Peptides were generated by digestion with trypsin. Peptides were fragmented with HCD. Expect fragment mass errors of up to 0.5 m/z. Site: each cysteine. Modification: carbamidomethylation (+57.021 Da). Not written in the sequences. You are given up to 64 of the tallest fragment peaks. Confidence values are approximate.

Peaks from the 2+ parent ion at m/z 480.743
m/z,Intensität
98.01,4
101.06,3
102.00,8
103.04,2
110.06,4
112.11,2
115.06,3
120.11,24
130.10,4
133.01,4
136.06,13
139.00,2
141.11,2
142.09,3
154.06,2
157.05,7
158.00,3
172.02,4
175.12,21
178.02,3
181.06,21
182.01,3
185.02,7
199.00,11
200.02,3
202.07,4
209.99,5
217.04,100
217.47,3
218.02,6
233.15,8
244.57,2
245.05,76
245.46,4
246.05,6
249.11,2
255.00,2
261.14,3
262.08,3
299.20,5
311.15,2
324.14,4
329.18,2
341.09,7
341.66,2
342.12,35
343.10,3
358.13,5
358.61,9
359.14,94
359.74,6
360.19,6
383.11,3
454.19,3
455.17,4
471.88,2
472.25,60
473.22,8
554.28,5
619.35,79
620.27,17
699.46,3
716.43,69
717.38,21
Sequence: DEPFIPSR (confidence 99%)
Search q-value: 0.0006
Observed mass: 959.471 Da
Specificity: one end was not made by the enzyme
Residues whose order the peaks leave open: D1-E2
Interpreted peaks:
175.12 → y1 +R
262.08 → y2 +S
359.14 → y3 +P
472.25 → y4 +I
619.35 → y5 +F
716.43 → y6 +P
358.61 → y6++
245.05 → b2 +DE
342.12 → b3 +P
157.05 → y1-H2O
324.14 → b3-H2O
217.04 → a2
120.11 → immonium F
473.22 → y4 isotope
620.27 → y5 isotope
717.38 → y6 isotope